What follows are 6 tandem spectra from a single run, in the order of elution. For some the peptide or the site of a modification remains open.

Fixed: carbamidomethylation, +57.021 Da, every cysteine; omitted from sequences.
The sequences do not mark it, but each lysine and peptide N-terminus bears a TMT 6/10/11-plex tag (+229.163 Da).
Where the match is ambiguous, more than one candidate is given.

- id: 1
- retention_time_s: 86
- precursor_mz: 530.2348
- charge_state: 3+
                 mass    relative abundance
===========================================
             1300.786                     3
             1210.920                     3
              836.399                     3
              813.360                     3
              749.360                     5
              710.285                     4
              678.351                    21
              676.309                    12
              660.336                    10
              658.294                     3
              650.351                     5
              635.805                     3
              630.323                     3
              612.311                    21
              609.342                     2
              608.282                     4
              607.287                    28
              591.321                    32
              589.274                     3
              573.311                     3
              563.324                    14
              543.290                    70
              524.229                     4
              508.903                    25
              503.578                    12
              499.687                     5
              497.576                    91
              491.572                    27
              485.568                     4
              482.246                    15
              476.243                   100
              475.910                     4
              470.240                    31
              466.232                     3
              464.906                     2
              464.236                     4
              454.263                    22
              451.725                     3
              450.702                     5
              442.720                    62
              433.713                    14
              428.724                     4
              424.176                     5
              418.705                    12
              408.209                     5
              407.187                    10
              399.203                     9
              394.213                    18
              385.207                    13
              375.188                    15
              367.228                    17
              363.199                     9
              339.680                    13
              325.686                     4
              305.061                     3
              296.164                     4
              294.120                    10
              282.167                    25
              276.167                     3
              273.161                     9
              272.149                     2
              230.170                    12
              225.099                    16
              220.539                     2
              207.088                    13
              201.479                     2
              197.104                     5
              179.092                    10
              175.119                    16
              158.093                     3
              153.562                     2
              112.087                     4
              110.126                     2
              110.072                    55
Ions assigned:
m/z 175.119: y1 +R
m/z 276.167: y2 +T
m/z 363.199: y3 +S
m/z 607.287: y5 +PM(ox)
m/z 499.687: y8 2+ +SHS(ph)
m/z 367.228: b1 +H
m/z 454.263: b2 +S
m/z 591.321: b3 +H
m/z 296.164: b3 2+
m/z 678.351: b4 +S
m/z 339.680: b4 2+
m/z 408.209: b5 2+ +H
m/z 158.093: y1-NH3
m/z 543.290: y5-CH4SO
m/z 589.274: y5-H2O
m/z 676.309: y6-H3PO4
m/z 710.285: y6-CH4SO
m/z 813.360: y7-H3PO4
m/z 407.187: y7-H3PO4 2+
m/z 450.702: y8-H3PO4 2+
m/z 573.311: b3-H2O
m/z 660.336: b4-H2O
m/z 399.203: b5-H2O 2+
m/z 442.720: b6-H3PO4 2+
m/z 608.282: b9-H3PO4 2+
m/z 563.324: a3
m/z 497.576: precursor-H3PO4 3+
m/z 508.903: precursor-CH4SO 3+
m/z 524.229: precursor-H2O 3+
m/z 197.104: int(SH-CO)
m/z 207.088: int(SH-H2O)
m/z 225.099: int(SH)
m/z 110.072: imm. H
m/z 112.087: imm. R-NH3
m/z 230.170: whole tag
Candidate: HSHSHS(ph)PM(ox)STR
Confidence: 99%
Modified residues: phosphorylation on S6 and oxidation on M8

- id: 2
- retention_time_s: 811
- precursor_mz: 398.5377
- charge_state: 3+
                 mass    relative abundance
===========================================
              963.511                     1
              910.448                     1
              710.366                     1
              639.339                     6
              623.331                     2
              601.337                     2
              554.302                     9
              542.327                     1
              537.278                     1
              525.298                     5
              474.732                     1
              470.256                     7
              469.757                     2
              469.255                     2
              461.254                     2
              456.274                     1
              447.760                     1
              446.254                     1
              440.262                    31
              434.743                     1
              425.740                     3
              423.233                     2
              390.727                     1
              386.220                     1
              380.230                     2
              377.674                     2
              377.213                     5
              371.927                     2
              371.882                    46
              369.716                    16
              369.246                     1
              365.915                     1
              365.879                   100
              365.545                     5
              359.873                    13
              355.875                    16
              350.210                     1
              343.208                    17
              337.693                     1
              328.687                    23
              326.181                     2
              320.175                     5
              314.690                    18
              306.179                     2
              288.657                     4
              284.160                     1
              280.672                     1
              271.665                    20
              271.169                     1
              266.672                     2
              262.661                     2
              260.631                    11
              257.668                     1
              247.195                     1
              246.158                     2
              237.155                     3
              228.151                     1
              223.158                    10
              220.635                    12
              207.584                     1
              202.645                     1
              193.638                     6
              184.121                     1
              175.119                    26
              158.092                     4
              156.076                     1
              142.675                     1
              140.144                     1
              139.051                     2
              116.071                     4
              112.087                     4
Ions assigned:
m/z 175.119: y1 +R
m/z 246.158: y2 +A
m/z 343.208: y3 +P
m/z 440.262: y4 +P
m/z 220.635: y4 2+
m/z 554.302: y5 +N
m/z 193.638: b1 2+ +R
m/z 237.155: b2 2+ +S
m/z 377.674: b4 2+ +S(ph)N
m/z 474.732: b6 2+ +PP
m/z 158.092: y1-NH3
m/z 326.181: y3-NH3
m/z 423.233: y4-NH3
m/z 537.278: y5-NH3
m/z 623.331: y6-H3PO4
m/z 710.366: y7-H3PO4
m/z 456.274: b2-NH3
m/z 228.151: b2-H2O 2+
m/z 542.327: b3-H3PO4
m/z 271.665: b3-H3PO4 2+
m/z 328.687: b4-H3PO4 2+
m/z 377.213: b5-H3PO4 2+
m/z 425.740: b6-H3PO4 2+
m/z 461.254: b7-H3PO4 2+
m/z 365.879: precursor-H3PO4 3+
m/z 112.087: imm. R-NH3
Candidate: RSS(ph)NPPAR
Confidence: 90%
Other candidates: RS(ph)SNPPAR, 10%
Modified residues: phosphorylation on S3

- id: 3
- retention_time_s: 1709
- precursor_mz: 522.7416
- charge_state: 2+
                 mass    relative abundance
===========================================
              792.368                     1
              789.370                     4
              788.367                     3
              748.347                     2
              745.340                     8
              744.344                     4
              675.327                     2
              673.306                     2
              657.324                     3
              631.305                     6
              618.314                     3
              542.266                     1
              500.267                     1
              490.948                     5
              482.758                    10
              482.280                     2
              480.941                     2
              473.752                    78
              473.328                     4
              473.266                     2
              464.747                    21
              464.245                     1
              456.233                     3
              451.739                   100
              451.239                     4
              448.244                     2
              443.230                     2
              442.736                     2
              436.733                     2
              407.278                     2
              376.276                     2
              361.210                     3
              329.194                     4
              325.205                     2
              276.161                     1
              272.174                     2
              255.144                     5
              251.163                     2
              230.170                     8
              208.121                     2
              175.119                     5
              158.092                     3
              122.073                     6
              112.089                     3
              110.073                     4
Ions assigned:
m/z 175.119: y1 +R
m/z 272.174: y2 +P
m/z 329.194: y3 +G
m/z 361.210: b1 +M
m/z 448.244: b2 +S
m/z 158.092: y1-NH3
m/z 255.144: y2-NH3
m/z 618.314: b4-H3PO4
m/z 473.752: precursor-H3PO4 2+
m/z 112.089: imm. R-NH3
m/z 230.170: whole tag
Candidate: MSTS(ph)GPR
Confidence: 60%
Other candidates: MST(ph)SGPR, 35%

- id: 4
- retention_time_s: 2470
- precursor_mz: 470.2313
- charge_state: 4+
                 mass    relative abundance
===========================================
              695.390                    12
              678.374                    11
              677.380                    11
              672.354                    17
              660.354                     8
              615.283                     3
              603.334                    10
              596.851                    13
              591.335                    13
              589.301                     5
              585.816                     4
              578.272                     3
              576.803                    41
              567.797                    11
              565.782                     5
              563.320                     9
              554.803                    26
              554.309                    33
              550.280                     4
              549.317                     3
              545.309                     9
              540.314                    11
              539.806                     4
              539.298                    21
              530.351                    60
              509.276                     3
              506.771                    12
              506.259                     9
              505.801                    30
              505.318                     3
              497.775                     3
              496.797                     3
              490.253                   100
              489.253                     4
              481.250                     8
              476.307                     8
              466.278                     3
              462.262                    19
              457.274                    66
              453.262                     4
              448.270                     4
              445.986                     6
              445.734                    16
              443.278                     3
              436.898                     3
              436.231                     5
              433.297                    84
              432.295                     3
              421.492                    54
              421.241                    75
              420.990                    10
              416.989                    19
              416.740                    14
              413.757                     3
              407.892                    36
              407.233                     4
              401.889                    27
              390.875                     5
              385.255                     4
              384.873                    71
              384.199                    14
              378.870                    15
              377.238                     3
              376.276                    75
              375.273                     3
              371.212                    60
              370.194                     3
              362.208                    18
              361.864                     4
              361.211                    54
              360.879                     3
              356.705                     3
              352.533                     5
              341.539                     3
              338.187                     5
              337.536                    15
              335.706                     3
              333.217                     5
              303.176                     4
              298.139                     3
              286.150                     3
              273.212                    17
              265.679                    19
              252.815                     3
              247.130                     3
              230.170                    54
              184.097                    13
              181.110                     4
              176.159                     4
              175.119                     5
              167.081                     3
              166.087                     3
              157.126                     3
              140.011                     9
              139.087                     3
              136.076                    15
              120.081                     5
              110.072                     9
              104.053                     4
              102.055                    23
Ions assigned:
m/z 376.276: y1 +K
m/z 433.297: y2 +G
m/z 530.351: y3 +P
m/z 265.679: y3 2+
m/z 506.259: y7 2+
m/z 370.194: y8 3+ +P
m/z 361.211: b1 +M
m/z 490.253: b2 +E
m/z 603.334: b3 +L
m/z 335.706: y5-H3PO4 2+
m/z 413.757: y6-H3PO4 2+
m/z 457.274: y7-H3PO4 2+
m/z 505.801: y8-H3PO4 2+
m/z 589.301: y9-H3PO4 2+
m/z 672.354: b4-H3PO4
m/z 506.771: b7-H3PO4 2+
m/z 333.217: a1
m/z 462.262: a2
m/z 445.734: precursor-H3PO4 4+
m/z 102.055: imm. E
m/z 104.053: imm. M
m/z 230.170: whole tag
m/z 445.986: precursor-H3PO4 4+ 13C
Candidate: MELS(ph)PSRAS(ph)PGK
Confidence: 95%
Modified residues: phosphorylation on S4 and phosphorylation on S9

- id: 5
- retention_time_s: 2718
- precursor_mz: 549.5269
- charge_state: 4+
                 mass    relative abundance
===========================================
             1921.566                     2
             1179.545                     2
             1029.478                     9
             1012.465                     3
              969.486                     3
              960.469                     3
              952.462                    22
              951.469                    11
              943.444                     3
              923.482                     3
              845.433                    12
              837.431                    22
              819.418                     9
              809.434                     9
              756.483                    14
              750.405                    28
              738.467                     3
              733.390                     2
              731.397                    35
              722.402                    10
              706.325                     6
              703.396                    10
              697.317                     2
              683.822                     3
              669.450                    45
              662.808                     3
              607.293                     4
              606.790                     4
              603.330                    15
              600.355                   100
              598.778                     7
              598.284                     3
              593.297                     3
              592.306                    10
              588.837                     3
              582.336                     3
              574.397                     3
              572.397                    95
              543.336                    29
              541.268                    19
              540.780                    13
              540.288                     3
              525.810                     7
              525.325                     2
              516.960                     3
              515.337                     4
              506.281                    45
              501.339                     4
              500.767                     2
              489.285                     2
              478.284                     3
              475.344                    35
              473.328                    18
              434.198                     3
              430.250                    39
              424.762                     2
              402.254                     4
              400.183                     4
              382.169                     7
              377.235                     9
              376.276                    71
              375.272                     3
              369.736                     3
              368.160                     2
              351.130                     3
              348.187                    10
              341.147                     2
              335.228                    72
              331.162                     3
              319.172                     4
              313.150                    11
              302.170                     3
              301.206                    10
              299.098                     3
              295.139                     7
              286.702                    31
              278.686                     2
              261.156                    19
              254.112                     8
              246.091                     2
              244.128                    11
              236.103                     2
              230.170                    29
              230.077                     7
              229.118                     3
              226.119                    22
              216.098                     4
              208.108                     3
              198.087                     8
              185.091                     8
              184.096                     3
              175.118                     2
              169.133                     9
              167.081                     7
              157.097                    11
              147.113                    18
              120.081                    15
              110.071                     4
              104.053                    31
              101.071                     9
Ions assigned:
m/z 376.276: y1 +K
m/z 475.344: y2 +V
m/z 572.397: y3 +P
m/z 286.702: y3 2+
m/z 669.450: y4 +P
m/z 335.228: y4 2+
m/z 756.483: y5 +S
m/z 301.206: b1 +A
m/z 430.250: b2 +E
m/z 543.336: b3 +L
m/z 600.355: b4 +G
m/z 731.397: b5 +M
m/z 845.433: b6 +N
m/z 960.469: b7 +D
m/z 738.467: y5-H2O
m/z 369.736: y5-H2O 2+
m/z 525.810: y8-H2O 2+
m/z 525.325: b3-H2O
m/z 943.444: b7-NH3
m/z 1029.478: b8-H3PO4
m/z 402.254: a2
m/z 515.337: a3
m/z 703.396: a5
m/z 157.097: int(PS-CO)
m/z 167.081: int(PS-H2O)
m/z 185.091: int(PS)
m/z 198.087: int(SQ-H2O)
m/z 216.098: int(SQ)
m/z 230.077: int(ND)
m/z 246.091: int(MN)
m/z 295.139: int(PSQ-H2O)
m/z 313.150: int(PSQ)
m/z 400.183: int(PSQS)
m/z 101.071: imm. Q
m/z 104.053: imm. M
m/z 230.170: whole tag
Candidate: AELGMNDS(ph)PSQSPPVK
Confidence: 60%
Other candidates: AELGMNDSPS(ph)QSPPVK, 35%

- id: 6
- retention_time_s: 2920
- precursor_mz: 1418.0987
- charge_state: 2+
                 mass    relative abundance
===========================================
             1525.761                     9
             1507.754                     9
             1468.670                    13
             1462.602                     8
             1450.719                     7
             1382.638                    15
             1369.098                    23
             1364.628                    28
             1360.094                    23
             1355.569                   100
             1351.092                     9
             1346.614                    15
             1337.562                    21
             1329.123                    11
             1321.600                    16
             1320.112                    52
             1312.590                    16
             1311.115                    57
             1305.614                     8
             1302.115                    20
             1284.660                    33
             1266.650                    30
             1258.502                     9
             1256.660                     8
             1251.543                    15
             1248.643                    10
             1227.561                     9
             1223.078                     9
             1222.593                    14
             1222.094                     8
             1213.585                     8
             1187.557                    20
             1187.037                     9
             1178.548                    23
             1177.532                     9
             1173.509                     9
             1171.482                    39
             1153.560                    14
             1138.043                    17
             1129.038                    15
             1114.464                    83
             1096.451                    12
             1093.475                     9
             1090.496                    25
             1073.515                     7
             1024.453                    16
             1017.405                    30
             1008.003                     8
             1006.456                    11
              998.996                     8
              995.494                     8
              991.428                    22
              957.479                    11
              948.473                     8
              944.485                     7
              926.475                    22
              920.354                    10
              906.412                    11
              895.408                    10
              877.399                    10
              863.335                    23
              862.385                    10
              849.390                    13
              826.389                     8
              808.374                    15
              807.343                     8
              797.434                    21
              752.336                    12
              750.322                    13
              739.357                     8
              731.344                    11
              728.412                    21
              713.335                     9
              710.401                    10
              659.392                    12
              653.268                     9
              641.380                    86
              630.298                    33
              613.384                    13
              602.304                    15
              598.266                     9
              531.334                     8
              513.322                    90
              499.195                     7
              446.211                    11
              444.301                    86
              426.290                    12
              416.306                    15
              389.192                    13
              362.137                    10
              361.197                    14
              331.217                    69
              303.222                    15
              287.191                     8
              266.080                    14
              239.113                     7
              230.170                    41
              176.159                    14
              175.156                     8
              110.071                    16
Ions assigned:
m/z 266.080: y2 +SC
m/z 863.335: y7
m/z 920.354: y8 +G
m/z 1017.405: y9 +P
m/z 1114.464: y10 +P
m/z 1171.482: y11 +G
m/z 1355.569: y13 +PS
m/z 331.217: b1 +T
m/z 444.301: b2 +L
m/z 739.357: b4 +S(ph)Q
m/z 826.389: b5 +S
m/z 1096.451: y10-H2O
m/z 1337.562: y13-H2O
m/z 426.290: b2-H2O
m/z 513.322: b3-H3PO4
m/z 641.380: b4-H3PO4
m/z 728.412: b5-H3PO4
m/z 808.374: b5-H2O
m/z 895.408: b6-H2O
m/z 944.485: b7-H3PO4
m/z 1024.453: b7-H2O
m/z 1382.638: b11-H3PO4
m/z 1462.602: b11-H2O
m/z 1187.037: b21-H3PO4 2+
m/z 303.222: a1
m/z 416.306: a2
m/z 1369.098: precursor-H3PO4 2+
m/z 239.113: int(HT)
m/z 362.137: int(TME)
m/z 389.192: int(PPGH)
m/z 499.195: int(HTME)
m/z 653.268: int(PGHTME)
m/z 110.071: imm. H
m/z 230.170: whole tag
Candidate: TLS(ph)QSSES(ph)GTLPSGPPGHTMEVSC
Confidence: 55%
Other candidates: TLSQS(ph)SES(ph)GTLPSGPPGHTMEVSC, 15%; TLS(ph)QSSESGT(ph)LPSGPPGHTMEVSC, 15%; TLS(ph)QSS(ph)ESGTLPSGPPGHTMEVSC, 5%

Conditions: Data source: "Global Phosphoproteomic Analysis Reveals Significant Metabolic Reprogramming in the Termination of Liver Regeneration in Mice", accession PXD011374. Origin (species): Mus musculus. The study maps protein phosphorylation in mouse liver at day 5 after partial hepatectomy, the termination phase of liver regeneration. It compares this with control liver. Samples were TMT-labelled and pooled, fractionated by high-pH reverse-phase chromatography, and phosphopeptides were enriched before LC-MS/MS. Recorded for this sample: material: liver; extract: phosphopeptides (IMAC enrichment). Digest: trypsin. Instrument: Q Exactive Plus (fragmentation by HCD).